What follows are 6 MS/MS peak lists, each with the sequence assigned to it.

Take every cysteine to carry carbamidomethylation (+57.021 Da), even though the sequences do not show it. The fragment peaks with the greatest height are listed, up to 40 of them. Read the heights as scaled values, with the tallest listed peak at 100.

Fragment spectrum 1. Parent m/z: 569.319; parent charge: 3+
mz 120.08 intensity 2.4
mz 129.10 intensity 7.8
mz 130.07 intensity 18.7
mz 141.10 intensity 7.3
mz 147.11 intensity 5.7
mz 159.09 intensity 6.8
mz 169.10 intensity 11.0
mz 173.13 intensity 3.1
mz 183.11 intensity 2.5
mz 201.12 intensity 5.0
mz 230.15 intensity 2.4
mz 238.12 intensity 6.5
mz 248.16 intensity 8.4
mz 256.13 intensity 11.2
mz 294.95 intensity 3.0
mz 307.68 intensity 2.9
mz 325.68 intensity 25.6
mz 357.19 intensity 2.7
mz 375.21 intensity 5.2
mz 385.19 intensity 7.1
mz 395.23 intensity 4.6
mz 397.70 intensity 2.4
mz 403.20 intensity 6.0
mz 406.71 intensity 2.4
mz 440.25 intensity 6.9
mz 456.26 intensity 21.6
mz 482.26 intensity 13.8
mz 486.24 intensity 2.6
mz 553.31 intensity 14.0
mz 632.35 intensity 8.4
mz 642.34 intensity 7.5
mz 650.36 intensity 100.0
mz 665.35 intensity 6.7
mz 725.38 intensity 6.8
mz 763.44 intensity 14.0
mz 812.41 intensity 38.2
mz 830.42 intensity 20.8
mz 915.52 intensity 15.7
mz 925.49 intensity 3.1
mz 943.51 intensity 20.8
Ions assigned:
  650.36 y(6)
  812.41 b(7)-18
  325.68 y(6)^2
  456.26 b(4)
  943.51 b(8)
  830.42 b(7)
  915.52 a(8)
  763.44 y(7)
  553.31 y(5)
  482.26 y(4)
  256.13 int. PAS
  169.10 int. PA
  632.35 y(6)-18
  248.16 y(2)
  129.10 y(1)-18
  642.34 b(5)
  141.10 int. PA-28
  725.38 b(6)-18
  159.09 imm(W)
  238.12 int. PAS-18
  403.20 int. PASF
  147.11 y(1)
  201.12 int. SL
  395.23 y(3)
  925.49 b(8)-18
  173.13 int. SL-28
  183.11 int. SL-18
  230.15 y(2)-18
  120.08 imm(F)
  406.71 b(7)-18^2
Rank 1: ARLN(deam)WTSLLPASFTK (confidence 99%)

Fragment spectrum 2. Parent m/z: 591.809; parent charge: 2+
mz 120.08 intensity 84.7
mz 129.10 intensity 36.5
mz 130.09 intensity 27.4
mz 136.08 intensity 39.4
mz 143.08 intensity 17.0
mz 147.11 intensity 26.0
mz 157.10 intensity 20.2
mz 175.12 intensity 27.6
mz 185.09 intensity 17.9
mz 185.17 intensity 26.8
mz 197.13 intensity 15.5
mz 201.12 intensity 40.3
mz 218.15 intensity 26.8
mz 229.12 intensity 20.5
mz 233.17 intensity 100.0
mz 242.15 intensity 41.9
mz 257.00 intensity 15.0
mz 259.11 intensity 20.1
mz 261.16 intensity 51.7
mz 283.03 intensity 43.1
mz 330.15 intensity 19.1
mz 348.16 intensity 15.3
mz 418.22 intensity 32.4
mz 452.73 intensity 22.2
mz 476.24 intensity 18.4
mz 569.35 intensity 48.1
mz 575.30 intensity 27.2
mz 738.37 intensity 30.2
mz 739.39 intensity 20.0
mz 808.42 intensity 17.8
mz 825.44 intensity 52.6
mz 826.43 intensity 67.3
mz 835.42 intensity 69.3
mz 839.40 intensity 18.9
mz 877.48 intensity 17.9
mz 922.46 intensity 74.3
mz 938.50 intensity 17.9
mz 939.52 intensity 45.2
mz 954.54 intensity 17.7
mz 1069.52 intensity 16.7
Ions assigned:
  233.17 a(2)
  120.08 imm(F)
  922.46 y(8)
  835.42 y(7)
  261.16 b(2)
  201.12 y(2)-17
  136.08 imm(Y)
  129.10 y(1)-18
  418.22 y(7)^2
  738.37 y(6)
  130.09 y(1)-17
  575.30 y(5)
  218.15 y(2)
  147.11 y(1)
  452.73 y(8)-18^2
  229.12 int. VE
  157.10 int. SP-28
  330.15 int. SPY-18
  476.24 y(4)
  185.09 int. SP
  1069.52 y(9)
  348.16 int. SPY
Rank 1: LFSPYVEEAK (confidence 99%)

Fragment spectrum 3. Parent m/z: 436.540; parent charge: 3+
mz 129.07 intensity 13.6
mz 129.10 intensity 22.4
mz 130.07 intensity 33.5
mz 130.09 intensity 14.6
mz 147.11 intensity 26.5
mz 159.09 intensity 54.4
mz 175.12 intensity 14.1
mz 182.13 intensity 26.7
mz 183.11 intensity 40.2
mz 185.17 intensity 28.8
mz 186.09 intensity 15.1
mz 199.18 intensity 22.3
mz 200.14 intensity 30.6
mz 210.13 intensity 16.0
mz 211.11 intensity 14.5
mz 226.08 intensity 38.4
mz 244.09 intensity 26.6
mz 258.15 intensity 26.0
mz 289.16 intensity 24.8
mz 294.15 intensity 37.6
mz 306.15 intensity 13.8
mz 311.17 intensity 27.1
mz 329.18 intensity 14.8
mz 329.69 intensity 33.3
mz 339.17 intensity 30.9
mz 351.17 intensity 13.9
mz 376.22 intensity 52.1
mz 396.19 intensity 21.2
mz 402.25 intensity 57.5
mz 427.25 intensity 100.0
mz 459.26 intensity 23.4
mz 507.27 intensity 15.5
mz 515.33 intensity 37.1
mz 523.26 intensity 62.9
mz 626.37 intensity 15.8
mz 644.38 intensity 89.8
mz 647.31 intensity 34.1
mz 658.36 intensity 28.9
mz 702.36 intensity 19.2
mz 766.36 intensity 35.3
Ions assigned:
  523.26 y(4)
  159.09 imm(W)
  376.22 y(3)
  226.08 b(2)-18
  766.36 y(6)
  339.17 b(3)-18
  244.09 b(2)
  147.11 y(1)
  258.15 y(2)-17
  459.26 y(4)-64
  129.10 y(1)-18
  396.19 b(4)-18
  702.36 y(6)-64
  329.18 a(3)
  130.09 y(1)-17
Rank 1: ENLGQGWM(ox)TQK (confidence 90%)

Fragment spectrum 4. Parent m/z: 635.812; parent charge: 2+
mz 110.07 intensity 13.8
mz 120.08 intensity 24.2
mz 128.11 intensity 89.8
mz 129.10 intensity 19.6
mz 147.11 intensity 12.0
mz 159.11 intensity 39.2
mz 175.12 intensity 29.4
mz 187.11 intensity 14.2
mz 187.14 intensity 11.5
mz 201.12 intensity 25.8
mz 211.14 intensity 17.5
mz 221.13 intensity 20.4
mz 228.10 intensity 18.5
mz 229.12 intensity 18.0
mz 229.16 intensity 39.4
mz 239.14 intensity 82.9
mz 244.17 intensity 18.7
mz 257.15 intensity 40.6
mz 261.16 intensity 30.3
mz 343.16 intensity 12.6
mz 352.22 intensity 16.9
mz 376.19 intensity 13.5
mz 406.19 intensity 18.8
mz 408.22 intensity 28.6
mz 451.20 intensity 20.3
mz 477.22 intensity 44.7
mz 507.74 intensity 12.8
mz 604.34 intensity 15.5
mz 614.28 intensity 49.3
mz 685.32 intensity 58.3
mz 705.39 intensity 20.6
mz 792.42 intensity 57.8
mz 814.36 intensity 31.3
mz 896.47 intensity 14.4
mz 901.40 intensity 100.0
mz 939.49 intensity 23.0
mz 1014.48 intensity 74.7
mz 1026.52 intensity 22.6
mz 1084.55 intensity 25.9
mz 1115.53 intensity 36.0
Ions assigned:
  901.40 y(8)
  128.11 a(1)
  239.14 b(2)-18
  1014.48 y(9)
  685.32 y(6)
  614.28 y(5)
  477.22 y(4)
  257.15 b(2)
  229.16 a(2)
  1115.53 y(10)
  814.36 y(7)
  175.12 y(1)
  201.12 int. LS
  451.20 y(8)^2
  406.19 y(3)
  352.22 b(3)-18
  110.07 imm(H)
  507.74 y(9)^2
  343.16 y(6)^2
Rank 1: (ac)-LTLSEAHAACR (confidence 99%)

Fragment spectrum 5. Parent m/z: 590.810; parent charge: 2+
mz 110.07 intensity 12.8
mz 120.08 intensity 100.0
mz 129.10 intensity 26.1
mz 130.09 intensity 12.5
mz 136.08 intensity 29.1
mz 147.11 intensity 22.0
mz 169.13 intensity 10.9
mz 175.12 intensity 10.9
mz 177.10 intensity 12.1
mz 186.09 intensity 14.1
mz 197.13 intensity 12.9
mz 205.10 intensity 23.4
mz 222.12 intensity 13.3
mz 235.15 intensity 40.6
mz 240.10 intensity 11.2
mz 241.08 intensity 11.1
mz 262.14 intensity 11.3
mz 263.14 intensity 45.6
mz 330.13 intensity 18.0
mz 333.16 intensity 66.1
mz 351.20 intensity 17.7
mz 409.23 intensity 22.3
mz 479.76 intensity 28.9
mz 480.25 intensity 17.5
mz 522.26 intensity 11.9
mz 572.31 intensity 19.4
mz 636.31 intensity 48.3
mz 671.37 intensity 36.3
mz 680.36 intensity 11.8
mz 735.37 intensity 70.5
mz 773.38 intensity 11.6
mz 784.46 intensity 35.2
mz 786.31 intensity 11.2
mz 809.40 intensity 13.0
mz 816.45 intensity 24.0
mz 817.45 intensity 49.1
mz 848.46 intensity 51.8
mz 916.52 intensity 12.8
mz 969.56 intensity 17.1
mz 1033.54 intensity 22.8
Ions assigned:
  120.08 imm(F)
  735.37 y(6)
  333.16 b(3)
  848.46 y(7)
  636.31 y(5)
  671.37 y(6)-64
  784.46 y(7)-64
  479.76 y(8)-18^2
  129.10 y(1)-18
  205.10 b(2)
  1033.54 y(9)
  147.11 y(1)
  572.31 y(5)-64
  480.25 y(8)-17^2
  186.09 int. GQ
  130.09 y(1)-17
  177.10 a(2)
  522.26 y(4)
  262.14 y(2)
Rank 1: FGQIVNM(ox)LDK (confidence 99%)

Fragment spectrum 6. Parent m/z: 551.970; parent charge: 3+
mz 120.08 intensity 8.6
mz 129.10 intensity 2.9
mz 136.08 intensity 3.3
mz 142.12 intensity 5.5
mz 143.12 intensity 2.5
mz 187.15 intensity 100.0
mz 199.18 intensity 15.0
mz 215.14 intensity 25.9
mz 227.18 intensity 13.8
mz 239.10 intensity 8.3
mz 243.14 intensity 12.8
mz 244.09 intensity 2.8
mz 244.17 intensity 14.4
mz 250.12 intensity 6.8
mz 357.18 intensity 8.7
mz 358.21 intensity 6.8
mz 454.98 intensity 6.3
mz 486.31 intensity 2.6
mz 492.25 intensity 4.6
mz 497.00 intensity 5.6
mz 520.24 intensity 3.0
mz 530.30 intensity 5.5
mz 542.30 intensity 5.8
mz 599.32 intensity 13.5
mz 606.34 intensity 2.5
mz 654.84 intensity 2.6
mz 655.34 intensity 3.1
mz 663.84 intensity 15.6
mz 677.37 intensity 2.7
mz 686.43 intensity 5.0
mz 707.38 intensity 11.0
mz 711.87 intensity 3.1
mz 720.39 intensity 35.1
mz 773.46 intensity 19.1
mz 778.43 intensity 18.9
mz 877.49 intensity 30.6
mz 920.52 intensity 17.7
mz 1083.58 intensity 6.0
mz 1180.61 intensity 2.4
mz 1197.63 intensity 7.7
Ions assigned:
  187.15 a(2)
  720.39 y(12)^2
  215.14 b(2)
  773.46 y(7)
  920.52 y(8)
  663.84 y(11)^2
  199.18 int. IL-28
  244.17 y(2)
  227.18 int. IL
  599.32 y(10)^2
  243.14 int. LE
  357.18 int. LEN
  120.08 imm(F)
  1197.63 y(10)
  358.21 y(3)
  1083.58 y(9)
  542.30 y(9)^2
  686.43 y(6)
  136.08 imm(Y)
  655.34 y(11)-17^2
  711.87 y(12)-17^2
  520.24 int. LENY
  129.10 y(1)-18
  244.09 int. EN
  654.84 y(11)-18^2
  486.31 y(4)
  1180.61 y(10)-17
Rank 1: TILENYFSSLKNPK (confidence 99%)

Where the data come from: This one is from Homo sapiens. Proteolysis: trypsin. Fragmentation technique: HCD.